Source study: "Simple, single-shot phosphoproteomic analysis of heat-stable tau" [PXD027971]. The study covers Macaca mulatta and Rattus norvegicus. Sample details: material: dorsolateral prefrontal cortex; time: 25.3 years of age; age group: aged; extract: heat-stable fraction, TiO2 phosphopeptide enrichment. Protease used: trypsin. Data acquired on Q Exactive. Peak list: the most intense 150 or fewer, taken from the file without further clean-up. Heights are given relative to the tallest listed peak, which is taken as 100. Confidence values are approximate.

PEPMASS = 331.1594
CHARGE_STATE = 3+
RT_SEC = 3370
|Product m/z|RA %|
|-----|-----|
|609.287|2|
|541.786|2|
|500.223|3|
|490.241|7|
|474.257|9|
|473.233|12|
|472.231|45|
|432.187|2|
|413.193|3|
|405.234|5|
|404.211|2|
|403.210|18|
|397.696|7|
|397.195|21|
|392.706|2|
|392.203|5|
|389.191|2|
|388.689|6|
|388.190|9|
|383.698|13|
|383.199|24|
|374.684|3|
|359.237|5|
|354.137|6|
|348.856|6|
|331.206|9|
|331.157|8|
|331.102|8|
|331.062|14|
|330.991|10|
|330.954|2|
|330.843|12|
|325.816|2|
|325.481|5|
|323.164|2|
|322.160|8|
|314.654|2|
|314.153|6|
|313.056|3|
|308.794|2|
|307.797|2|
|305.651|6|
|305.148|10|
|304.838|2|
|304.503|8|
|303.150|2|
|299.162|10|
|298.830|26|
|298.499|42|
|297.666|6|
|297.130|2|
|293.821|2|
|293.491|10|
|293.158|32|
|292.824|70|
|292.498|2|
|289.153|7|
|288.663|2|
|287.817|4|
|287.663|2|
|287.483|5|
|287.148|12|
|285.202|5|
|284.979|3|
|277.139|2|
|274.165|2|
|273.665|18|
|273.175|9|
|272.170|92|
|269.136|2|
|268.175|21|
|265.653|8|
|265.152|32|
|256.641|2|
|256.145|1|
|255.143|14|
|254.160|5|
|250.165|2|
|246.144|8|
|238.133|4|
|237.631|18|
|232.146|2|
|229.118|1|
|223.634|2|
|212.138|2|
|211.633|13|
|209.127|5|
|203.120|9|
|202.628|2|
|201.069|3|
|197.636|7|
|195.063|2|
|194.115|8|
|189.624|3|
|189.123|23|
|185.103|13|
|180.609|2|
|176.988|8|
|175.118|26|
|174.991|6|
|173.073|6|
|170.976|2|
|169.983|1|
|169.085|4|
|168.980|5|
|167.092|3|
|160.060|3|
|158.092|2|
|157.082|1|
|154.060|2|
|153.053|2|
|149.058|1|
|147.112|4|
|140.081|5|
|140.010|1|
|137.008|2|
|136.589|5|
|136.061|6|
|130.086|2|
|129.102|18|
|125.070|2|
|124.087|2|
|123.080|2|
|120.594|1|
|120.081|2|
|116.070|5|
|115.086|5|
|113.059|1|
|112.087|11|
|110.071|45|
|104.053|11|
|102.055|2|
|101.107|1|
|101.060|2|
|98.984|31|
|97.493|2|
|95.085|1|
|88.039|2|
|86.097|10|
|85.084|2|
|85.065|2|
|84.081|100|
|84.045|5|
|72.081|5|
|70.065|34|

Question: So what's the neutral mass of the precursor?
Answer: In daltons, 990.456, from (m/z − 1.00728) × 3.

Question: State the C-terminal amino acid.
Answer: R = arginine.

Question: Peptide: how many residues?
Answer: It has 7 residues.

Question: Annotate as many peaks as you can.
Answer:
- 175.12: y1
- 272.17: y2
- 136.59: y2++
- 403.21: y3
- 354.14: y5++
- 432.19: y6++
- 285.20: b2
- 211.63: b3++
- 158.09: y1-NH3
- 254.16: y2-H2O
- 255.14: y2-NH3
- 472.23: y4-H3PO4
- 609.29: y5-H3PO4
- 305.15: y5-H3PO4++
- 383.20: y6-H3PO4++
- 268.18: b2-NH3
- 405.23: b3-NH3
- 202.63: b3-H2O++
- 203.12: b3-NH3++
- 246.14: b4-H3PO4++
- 101.11: a1
- 298.50: precursor-H3PO4+++
- 325.48: precursor-NH3+++
- 331.16: precursor+++
- 70.07: imm P
- 84.08: imm K-NH3
- 104.05: imm M
- 110.07: imm H
- 112.09: imm R-NH3
- 85.08: imm K-NH3 isotope
- 256.15: y2-NH3 isotope
- 273.18: y2 isotope
- 305.65: y5-H3PO4++ isotope
- 325.82: precursor-NH3+++ isotope
- 383.70: y6-H3PO4++ isotope
- 404.21: y3 isotope
- 473.23: y4-H3PO4 isotope

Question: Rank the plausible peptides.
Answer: KRHS[Phospho]MPR
Est. probability: 99%